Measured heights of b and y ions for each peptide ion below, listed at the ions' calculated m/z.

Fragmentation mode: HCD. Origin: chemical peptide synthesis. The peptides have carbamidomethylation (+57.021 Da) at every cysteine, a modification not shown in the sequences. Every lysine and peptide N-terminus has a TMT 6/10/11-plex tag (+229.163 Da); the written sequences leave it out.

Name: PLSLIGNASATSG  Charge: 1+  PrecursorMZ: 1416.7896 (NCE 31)
440.307	310	b2
527.339	589	b3
640.423	999	b4
753.507	929	b5
777.374	20	y9
810.529	340	b6
924.572	480	b7
995.609	420	b8
1082.641	320	b9
1153.678	150	b10
1254.725	180	b11
1341.758	40	b12

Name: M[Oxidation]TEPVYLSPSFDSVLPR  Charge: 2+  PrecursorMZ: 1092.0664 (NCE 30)
272.172	200	y2
377.206	200	b1
385.256	67	y3
478.253	67	b2
571.356	999	y5
607.296	466	b3
803.417	133	b5
966.480	133	b6
1017.536	333	y9
1079.564	133	b7
1104.568	400	y10
1166.596	133	b8
1217.652	200	y11
1380.716	266	y12
1576.837	799	y14
1705.880	133	y15
1806.927	133	y16

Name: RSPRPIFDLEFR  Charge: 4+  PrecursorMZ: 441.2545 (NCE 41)
175.119	549	y1
193.639	200	b1(2+)
237.155	70	b2(2+)
242.824	30	b4(3+)
275.175	60	b5(3+)
312.870	40	b6(3+)
322.187	999	y2
361.892	40	b7(3+)
363.732	60	b4(2+)
386.271	50	b1
400.235	699	b8(3+)
412.259	180	b5(2+)
437.929	20	b9(3+)
451.230	410	y3
468.801	90	b6(2+)
542.335	90	b7(2+)
564.314	360	y4
570.356	50	b3
599.848	579	b8(2+)
645.354	30	y10(2+)
656.390	30	b9(2+)
679.341	230	y5
688.870	30	y11(2+)
720.912	20	b10(2+)
826.409	100	y6
939.493	20	y7
1036.546	70	y8

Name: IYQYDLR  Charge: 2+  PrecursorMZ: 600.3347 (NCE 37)
175.119	829	y1
288.203	999	y2
343.254	360	b1
403.230	40	y3
506.318	180	b2
566.293	30	y4
634.376	310	b3
694.352	50	y5
797.440	70	b4
857.415	240	y6
912.466	649	b5

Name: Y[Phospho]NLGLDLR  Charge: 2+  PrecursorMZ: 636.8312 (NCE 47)
175.119	519	y1
288.203	999	y2
403.230	20	y3
473.200	110	b1
573.336	20	y5
587.243	250	b2
686.420	20	y6
700.327	60	b3
757.348	120	b4
870.432	20	b5
985.459	30	b6

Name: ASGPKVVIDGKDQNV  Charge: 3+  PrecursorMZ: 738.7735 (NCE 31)
301.207	90	b1
360.188	20	y3
388.239	40	b2
445.261	40	b3
450.289	110	b5(2+)
499.824	260	b6(2+)
549.358	410	b7(2+)
559.306	10	y8(2+)
605.900	250	b8(2+)
663.413	999	b9(2+)
832.473	10	y5
885.530	40	y12(2+)
889.494	370	y6
914.041	50	y13(2+)
928.066	30	b12(2+)
957.557	80	y14(2+)
1004.521	90	y7
1097.708	10	b7
1117.605	90	y8
1216.673	40	y9
1315.742	20	y10
1325.819	20	b9

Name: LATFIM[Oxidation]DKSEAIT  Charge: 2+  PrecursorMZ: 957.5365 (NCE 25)
343.254	130	b1
414.291	110	b2
515.339	70	b3
662.407	50	b4
697.910	50	b8(2+)
741.426	50	b9(2+)
775.492	60	b5
805.947	200	b10(2+)
841.465	320	b11(2+)
877.519	160	y6
898.007	999	b12(2+)
922.527	20	b6
992.546	30	y7
1037.554	100	b7
1139.582	20	y8
1252.666	20	y9
1399.734	10	y10
1500.782	20	y11

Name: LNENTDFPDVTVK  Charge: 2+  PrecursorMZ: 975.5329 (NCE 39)
343.254	470	b1
376.276	999	y1
457.297	290	b2
475.344	340	y2
576.392	360	y3
586.340	250	b3
675.460	450	y4
700.383	190	b4
790.487	40	y5
801.430	90	b5
887.540	420	y6
916.457	849	b6
1034.608	240	y7
1063.526	240	b7
1149.635	50	y8
1160.578	10	b8
1250.683	30	y9
1275.605	210	b9
1364.726	30	y10
1374.674	50	b10
1475.722	30	b11
1574.790	10	b12
1607.811	20	y12

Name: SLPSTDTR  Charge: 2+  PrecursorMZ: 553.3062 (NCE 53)
175.119	839	y1
276.167	999	y2
317.202	959	b1
391.194	20	y3
430.286	400	b2
527.339	10	b3
614.371	30	b4
676.326	10	y6

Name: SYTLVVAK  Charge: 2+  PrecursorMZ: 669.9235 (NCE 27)
317.202	529	b1
376.276	579	y1
447.313	889	y2
480.266	509	b2
546.381	999	y3
581.313	519	b3
645.450	739	y4
694.397	729	b4
758.534	380	y5
793.466	869	b5
859.581	450	y6
892.534	549	b6
963.571	300	b7
1022.645	240	y7

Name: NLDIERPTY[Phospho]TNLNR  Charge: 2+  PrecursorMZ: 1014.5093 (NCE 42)
175.119	480	y1
289.162	150	y2
344.213	549	b1
402.246	110	y3
457.297	180	b2
516.289	80	y4
572.324	999	b3
607.788	30	y9(2+)
617.337	60	y5
685.408	160	b4
728.851	90	y11(2+)
813.890	40	b11(2+)
814.451	150	b5
970.552	70	b6
1058.467	150	y8

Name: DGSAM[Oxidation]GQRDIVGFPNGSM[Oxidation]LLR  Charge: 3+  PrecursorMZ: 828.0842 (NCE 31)
175.119	999	y1
345.197	999	b1
582.269	999	b9(2+)
790.390	999	b13(2+)
806.419	500	y7
903.472	500	y8

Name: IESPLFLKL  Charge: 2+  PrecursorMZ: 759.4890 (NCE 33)
343.254	849	b1
472.297	999	b2
480.328	20	y6(2+)
489.360	490	y2
559.329	699	b3
602.444	310	y3
656.382	20	b4
693.942	989	b8(2+)
749.512	250	y4
769.466	250	b5
862.596	50	y5
916.534	210	b6
959.649	470	y6
1029.618	160	b7
1046.681	350	y7
1175.724	340	y8

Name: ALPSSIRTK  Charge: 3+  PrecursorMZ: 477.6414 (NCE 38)
301.207	150	b1
373.758	20	y4(2+)
376.276	410	y1
414.291	330	b2
417.274	20	y5(2+)
460.790	20	y6(2+)
477.323	999	y2
477.800	150	b7(2+)
509.316	190	y7(2+)
528.324	20	b8(2+)
565.858	110	y8(2+)
598.376	100	b4
685.408	180	b5
798.492	50	b6
1017.625	70	y7